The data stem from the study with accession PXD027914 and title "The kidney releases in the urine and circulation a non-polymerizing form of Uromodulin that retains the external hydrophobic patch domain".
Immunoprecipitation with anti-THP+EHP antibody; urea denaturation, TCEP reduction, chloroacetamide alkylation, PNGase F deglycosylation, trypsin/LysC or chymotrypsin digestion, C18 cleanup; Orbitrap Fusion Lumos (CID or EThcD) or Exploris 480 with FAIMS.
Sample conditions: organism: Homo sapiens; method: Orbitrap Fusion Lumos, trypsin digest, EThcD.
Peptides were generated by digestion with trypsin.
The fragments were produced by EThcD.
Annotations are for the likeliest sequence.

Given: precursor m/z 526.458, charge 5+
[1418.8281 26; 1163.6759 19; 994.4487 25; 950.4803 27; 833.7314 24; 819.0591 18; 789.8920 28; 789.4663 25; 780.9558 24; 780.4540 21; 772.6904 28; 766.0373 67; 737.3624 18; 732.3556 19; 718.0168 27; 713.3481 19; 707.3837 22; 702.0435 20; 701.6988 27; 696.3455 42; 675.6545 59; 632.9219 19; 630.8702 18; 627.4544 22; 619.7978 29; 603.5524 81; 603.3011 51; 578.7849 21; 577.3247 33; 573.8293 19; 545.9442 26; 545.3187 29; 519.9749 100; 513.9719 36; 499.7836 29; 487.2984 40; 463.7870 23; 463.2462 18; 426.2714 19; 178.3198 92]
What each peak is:
463.25	y8^2+
675.65	y18^3+
737.36	y20^3+
696.35	z6
619.80	z11^2+
545.94	z15^3+
994.45	c9
833.73	c23^3+
Potential peptides:
* SMVTGKDEEAVLNEAERGEDHALK (confidence 90%)
Modified residues: none
Molecular formula: C108H178N32O42S
Matched intensity: 19%
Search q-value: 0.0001
Precursor neutral mass: 2627.254 Da
Order not fixed by the main ion series: S1-T4, G5-K6, D7-E9, A10-N13, E14-E16, R17-G18, E19-L23